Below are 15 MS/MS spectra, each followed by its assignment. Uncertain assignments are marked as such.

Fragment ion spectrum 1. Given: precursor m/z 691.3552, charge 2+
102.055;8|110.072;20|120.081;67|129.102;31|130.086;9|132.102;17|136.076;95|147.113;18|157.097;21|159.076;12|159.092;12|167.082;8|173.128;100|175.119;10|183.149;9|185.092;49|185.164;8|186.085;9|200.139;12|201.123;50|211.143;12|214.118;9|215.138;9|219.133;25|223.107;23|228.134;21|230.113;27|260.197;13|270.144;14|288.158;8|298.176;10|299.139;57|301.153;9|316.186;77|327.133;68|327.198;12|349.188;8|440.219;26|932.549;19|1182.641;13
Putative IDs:
1) YYLVNLNADPSL, 75%
Marked peaks: y(1) = 132.102, imm. Y = 136.076, int. PS-CO = 157.097, int. PS-H2O = 167.082, int. PS = 185.092, int. NA = 186.085, int. NL-CO = 200.139, y(2)-H2O = 201.123, int. VN = 214.118, y(2) = 219.133, int. NL = 228.134, y(3)-H2O = 298.176, a(2) = 299.139, y(3) = 316.186, b(2) = 327.133, b(3) = 440.219

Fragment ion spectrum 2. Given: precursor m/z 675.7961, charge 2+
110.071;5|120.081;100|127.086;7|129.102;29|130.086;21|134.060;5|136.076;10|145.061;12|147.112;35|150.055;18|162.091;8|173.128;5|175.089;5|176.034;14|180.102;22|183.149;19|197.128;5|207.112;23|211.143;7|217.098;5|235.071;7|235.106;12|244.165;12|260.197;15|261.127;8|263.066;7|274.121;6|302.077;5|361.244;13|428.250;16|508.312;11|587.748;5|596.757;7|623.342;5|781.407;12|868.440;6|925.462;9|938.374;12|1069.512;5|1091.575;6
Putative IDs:
1) AMPISN(deam)DVDMEK, 50%
Marked peaks: y(1)-H2O = 129.102, y(1)-NH3 = 130.086, y(1) = 147.112, a(2) = 175.089, y(8) = 938.374

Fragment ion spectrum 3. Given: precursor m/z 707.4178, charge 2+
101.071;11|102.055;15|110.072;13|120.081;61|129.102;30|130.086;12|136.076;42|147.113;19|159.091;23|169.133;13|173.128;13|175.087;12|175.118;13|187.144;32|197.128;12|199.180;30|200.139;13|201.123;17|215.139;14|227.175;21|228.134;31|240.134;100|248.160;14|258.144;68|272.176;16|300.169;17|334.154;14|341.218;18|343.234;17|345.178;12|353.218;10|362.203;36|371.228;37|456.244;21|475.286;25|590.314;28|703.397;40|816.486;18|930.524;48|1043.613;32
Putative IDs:
1) GSLLINLLDINTK, 99%
Backbone bonds with an ion: 10 of 12
Residues the ladder does not order: G1-L3
Marked peaks: y(1)-H2O = 129.102, y(1)-NH3 = 130.086, y(1) = 147.113, int. SL-CO = 173.128, int. LL-CO = 199.180, int. IN-CO = 200.139, int. SL = 201.123, int. LL = 227.175, int. IN = 228.134, b(3)-H2O = 240.134, y(2) = 248.160, b(3) = 258.144, int. LIN = 341.218, a(4) = 343.234, y(3)-NH3 = 345.178, b(4)-H2O = 353.218, y(3) = 362.203, b(4) = 371.228, int. NLLD = 456.244, y(4) = 475.286, y(5) = 590.314, y(6) = 703.397, y(7) = 816.486, y(8) = 930.524, y(9) = 1043.613

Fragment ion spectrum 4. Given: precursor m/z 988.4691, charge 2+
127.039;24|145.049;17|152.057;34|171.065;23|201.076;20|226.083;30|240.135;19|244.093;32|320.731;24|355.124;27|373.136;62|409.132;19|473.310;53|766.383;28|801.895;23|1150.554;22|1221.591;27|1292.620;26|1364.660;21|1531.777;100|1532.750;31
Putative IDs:
1) ENEAPAAAASDSTGETPTKK with an M+1 precursor, 90%
Backbone bonds with an ion: 7 of 19
Residues the ladder does not order: E1-N2, P5-A7, S10-T16, P17-K20
Marked peaks: b(2)-H2O = 226.083, int. APA = 240.135, b(2) = 244.093, b(3)-H2O = 355.124, b(3) = 373.136, y(4) = 473.310, y(16) 2+ = 766.383, y(17) 2+ = 801.895, y(11) = 1150.554, y(12) = 1221.591, y(13) = 1292.620, y(16) = 1531.777

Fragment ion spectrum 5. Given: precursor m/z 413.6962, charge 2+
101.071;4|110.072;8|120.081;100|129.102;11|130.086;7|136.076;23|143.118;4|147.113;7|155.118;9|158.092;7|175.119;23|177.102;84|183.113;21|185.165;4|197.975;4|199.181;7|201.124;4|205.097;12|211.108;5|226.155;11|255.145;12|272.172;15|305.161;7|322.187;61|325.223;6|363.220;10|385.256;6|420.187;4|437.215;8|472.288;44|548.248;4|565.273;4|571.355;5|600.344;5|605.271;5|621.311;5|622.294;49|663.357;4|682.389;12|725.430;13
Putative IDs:
1) GFGQN(deam)FR, 99%
Backbone bonds with an ion: 5 of 6
Residues the ladder does not order: G1-F2
Marked peaks: imm. Q = 101.071, imm. F = 120.081, y(1)-NH3 = 158.092, y(1) = 175.119, a(2) = 177.102, b(2) = 205.097, y(2)-NH3 = 305.161, y(2) = 322.187, y(3)-NH3 = 420.187, y(3) = 437.215, y(4)-NH3 = 548.248, y(4) = 565.273, y(5)-NH3 = 605.271, y(5) = 622.294

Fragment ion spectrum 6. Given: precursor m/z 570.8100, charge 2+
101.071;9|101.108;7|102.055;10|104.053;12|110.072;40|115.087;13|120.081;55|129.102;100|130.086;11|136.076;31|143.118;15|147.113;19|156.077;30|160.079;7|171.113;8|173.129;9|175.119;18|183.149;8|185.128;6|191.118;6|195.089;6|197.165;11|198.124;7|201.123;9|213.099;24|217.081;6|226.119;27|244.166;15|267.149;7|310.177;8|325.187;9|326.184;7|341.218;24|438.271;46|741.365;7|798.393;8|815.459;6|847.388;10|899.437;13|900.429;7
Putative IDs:
1) KITGPGNFIGH, 99%
Backbone bonds with an ion: 6 of 10
Residues the ladder does not order: K1-I2, P5-F8
Marked peaks: a(1) = 101.108, imm. H = 110.072, imm. F = 120.081, y(1) = 156.077, y(2)-H2O = 195.089, y(2) = 213.099, y(3) = 326.184, y(7) = 741.365, y(8) = 798.393, y(9) = 899.437

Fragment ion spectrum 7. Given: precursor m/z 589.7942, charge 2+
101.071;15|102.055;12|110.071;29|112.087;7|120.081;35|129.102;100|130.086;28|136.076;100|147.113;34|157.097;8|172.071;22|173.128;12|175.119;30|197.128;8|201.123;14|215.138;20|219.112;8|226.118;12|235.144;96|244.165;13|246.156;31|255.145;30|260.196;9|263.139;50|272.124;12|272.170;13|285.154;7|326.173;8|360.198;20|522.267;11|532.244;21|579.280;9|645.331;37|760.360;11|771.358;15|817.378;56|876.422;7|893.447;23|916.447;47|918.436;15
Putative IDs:
1) VYVGDLGN(deam)NAR, 90%
2) VYVGDLGNN(deam)AR, 10%
Backbone bonds with an ion: 8 of 10
Residues the ladder does not order: V1-Y2, G7-N8
Marked peaks, taking the likeliest candidate: imm. R-NH3 = 112.087, int. VG-CO = 129.102, imm. Y = 136.076, int. VG = 157.097, y(1) = 175.119, a(2) = 235.144, y(2) = 246.156, b(2) = 263.139, int. VGD = 272.124, y(3) = 360.198, y(5) = 532.244, y(6) = 645.331, y(7) = 760.360, y(8) = 817.378, y(9) = 916.447

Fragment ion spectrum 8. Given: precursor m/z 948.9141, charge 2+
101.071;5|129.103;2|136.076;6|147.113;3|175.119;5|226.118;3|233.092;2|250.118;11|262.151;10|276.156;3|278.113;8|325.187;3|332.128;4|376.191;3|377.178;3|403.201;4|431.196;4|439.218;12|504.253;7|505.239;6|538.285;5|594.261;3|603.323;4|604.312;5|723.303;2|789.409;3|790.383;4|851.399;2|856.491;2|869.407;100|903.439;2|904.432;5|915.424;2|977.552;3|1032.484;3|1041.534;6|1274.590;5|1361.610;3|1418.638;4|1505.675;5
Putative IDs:
1) NYNSGSGGQQNWVQN(deam)SR, 75%
2) NYNSGSGGQQN(deam)WVQNSR, 20%
Marked peaks, taking the likeliest candidate: imm. Q = 101.071, imm. Y = 136.076, y(1) = 175.119, a(2) = 250.118, y(2) = 262.151, b(2) = 278.113, y(3) = 377.178, y(4) = 505.239, y(5) = 604.312, y(6) = 790.383, y(7) = 904.432, y(8) = 1032.484, y(11) = 1274.590, y(12) = 1361.610, y(13) = 1418.638, y(14) = 1505.675

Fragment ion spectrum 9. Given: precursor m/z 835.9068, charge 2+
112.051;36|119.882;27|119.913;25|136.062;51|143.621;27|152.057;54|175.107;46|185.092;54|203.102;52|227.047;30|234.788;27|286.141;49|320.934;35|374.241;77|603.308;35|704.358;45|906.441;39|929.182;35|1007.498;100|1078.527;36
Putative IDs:
1) TTTTSTATTTTNN(deam)NIK, 70%
2) TTTTSTATTTTN(deam)NNIK, 10%
3) TTTTSTATTTTNNN(deam)IK, 5%
Marked peaks, taking the likeliest candidate: a(2) = 175.107, b(2)-H2O = 185.092, b(2) = 203.102, b(3)-H2O = 286.141, y(3) = 374.241, y(5) = 603.308, y(6) = 704.358, y(8) = 906.441, y(9) = 1007.498, y(10) = 1078.527

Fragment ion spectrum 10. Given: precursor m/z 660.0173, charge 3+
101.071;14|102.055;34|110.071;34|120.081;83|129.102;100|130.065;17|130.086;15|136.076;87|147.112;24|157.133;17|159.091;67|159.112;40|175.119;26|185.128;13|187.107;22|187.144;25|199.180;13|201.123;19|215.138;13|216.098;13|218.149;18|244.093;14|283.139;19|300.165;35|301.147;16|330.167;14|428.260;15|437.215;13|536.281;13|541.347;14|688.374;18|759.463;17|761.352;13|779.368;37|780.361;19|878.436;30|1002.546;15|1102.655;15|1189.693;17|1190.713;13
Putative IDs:
1) KIPVEFNETQRNAFQR with an M+1 precursor, 25%
2) SVLAEANATFATLQQLGSR with an M+1 precursor, 20%
Marked peaks, taking the likeliest candidate: imm. Q = 101.071, imm. E = 102.055, imm. F = 120.081, y(1) = 175.119, y(12)-H2O 2+ = 761.352

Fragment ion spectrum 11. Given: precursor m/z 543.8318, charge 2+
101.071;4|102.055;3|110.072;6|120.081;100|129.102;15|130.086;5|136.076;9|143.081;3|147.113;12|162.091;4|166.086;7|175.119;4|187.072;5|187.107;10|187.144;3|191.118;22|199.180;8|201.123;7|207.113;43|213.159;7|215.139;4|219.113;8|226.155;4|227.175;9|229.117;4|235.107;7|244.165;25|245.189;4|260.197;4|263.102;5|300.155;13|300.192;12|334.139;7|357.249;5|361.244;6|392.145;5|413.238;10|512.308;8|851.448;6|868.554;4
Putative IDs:
1) FADALLVIPK, 99%
Backbone bonds with an ion: 5 of 9
Residues the ladder does not order: F1-A2, A4-V7
Marked peaks: imm. F = 120.081, y(1)-H2O = 129.102, y(1)-NH3 = 130.086, y(1) = 147.113, int. AD = 187.072, a(2) = 191.118, int. LL-CO = 199.180, int. LV = 213.159, b(2) = 219.113, y(2)-H2O = 226.155, int. LL = 227.175, y(2) = 244.165, int. DAL = 300.155, b(3) = 334.139, y(3) = 357.249, int. DALL = 413.238, y(8) = 868.554

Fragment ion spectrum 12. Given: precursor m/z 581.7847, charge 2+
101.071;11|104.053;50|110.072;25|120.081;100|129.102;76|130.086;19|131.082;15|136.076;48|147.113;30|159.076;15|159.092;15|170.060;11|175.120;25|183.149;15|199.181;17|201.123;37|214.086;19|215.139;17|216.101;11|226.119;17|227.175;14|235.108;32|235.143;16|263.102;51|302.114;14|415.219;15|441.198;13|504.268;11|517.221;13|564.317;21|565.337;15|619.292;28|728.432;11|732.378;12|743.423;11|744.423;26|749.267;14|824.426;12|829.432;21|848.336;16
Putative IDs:
1) FDAPIN(deam)DIEK, 99%
Backbone bonds with an ion: 6 of 9
Residues the ladder does not order: F1-D2, D7-E9
Marked peaks: imm. F = 120.081, y(1)-H2O = 129.102, y(1)-NH3 = 130.086, y(1) = 147.113, a(2) = 235.108, b(2) = 263.102, y(7) 2+ = 415.219, int. PIN(deam)D = 441.198, y(4) = 504.268, y(5) = 619.292, y(6) = 732.378, y(7) = 829.432

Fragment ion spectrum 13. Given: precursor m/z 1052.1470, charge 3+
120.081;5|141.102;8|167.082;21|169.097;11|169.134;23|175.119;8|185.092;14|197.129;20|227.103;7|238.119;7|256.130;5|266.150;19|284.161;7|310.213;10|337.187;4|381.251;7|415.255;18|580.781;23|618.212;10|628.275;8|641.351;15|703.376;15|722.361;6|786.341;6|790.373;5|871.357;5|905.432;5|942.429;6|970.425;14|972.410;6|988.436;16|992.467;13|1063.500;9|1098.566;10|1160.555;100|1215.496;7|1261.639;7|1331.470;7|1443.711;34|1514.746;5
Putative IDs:
1) TSSGS(ph)MLGSEDQAPVLAPSVPASSDSQALER, 30%
2) TS(ph)SGSMLGSEDQAPVLAPSVPASSDSQALER, 20%
3) TSS(ph)GSMLGSEDQAPVLAPSVPASSDSQALER, 20%
4) TSSGSMLGS(ph)EDQAPVLAPSVPASSDSQALER, 5%
Marked peaks, taking the likeliest candidate: int. AP-CO = 141.102, int. PS-H2O = 167.082, int. AP = 169.097, int. PV-CO = 169.134, y(1) = 175.119, int. PS = 185.092, int. PV = 197.129, int. APS-H2O = 238.119, int. APS = 256.130, int. PSV-H2O = 266.150, int. PSV = 284.161, int. PVL = 310.213, int. APVL = 381.251, y(11) 2+ = 580.781, y(6) = 703.376, y(14) 2+ = 722.361, y(8) = 905.432, y(9) = 992.467, y(10) = 1063.500, y(11) = 1160.555, y(14) = 1443.711, y(15) = 1514.746

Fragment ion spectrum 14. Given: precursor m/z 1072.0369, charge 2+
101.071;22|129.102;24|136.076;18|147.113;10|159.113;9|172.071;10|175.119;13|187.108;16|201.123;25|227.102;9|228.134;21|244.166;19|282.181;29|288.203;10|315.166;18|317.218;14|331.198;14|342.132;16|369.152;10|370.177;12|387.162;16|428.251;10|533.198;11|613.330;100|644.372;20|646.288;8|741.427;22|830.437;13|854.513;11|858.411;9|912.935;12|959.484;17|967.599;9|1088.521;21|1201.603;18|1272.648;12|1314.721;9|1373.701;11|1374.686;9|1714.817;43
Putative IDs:
1) ISVQPEDTALEEADLNELR with an M+1 precursor, 99%
Backbone bonds with an ion: 11 of 18
Residues the ladder does not order: I1-S2, V3-Q4, P5-D7, A13-D14, L15-E17
Marked peaks: imm. Q = 101.071, y(1) = 175.119, b(2) = 201.123, b(3)-H2O = 282.181, y(2) = 288.203, int. SVQ = 315.166, int. PED = 342.132, b(4) = 428.251, y(5) = 644.372, y(7) = 830.437, y(16)-H2O 2+ = 912.935, y(8) = 959.484, y(9) = 1088.521, y(10) = 1201.603, y(11) = 1272.648, y(12) = 1373.701, y(15) = 1714.817

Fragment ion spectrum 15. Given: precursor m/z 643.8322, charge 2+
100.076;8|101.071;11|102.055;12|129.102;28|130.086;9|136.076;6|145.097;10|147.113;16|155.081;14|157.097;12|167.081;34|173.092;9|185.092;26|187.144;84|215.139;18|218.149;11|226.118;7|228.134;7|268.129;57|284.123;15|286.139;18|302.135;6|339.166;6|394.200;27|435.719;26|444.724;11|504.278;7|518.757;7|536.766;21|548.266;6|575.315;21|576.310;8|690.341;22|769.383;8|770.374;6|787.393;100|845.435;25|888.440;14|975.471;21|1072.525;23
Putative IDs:
1) TLPSTPN(deam)ATNAAK, 98%
Backbone bonds with an ion: 9 of 12
Residues the ladder does not order: T1-L2, T9-A11
Marked peaks: y(1)-H2O = 129.102, y(1)-NH3 = 130.086, int. AT-CO = 145.097, y(1) = 147.113, int. AT-H2O = 155.081, int. PS-CO = 157.097, int. PS-H2O = 167.081, int. AT = 173.092, int. PS = 185.092, a(2) = 187.144, b(2) = 215.139, y(2) = 218.149, int. PST-H2O = 268.129, int. PN(deam)A = 284.123, int. PST = 286.139, y(8) 2+ = 394.200, y(9)-H2O 2+ = 435.719, y(9) 2+ = 444.724, y(5) = 504.278, y(11) 2+ = 536.766, y(6) = 575.315, y(7) = 690.341, y(8)-H2O = 769.383, y(8) = 787.393, y(9) = 888.440, y(10) = 975.471, y(11) = 1072.525

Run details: Sample source (organism): Drosophila melanogaster. Digestion enzyme: trypsin. How were the spectra acquired? On Q Exactive, using HCD.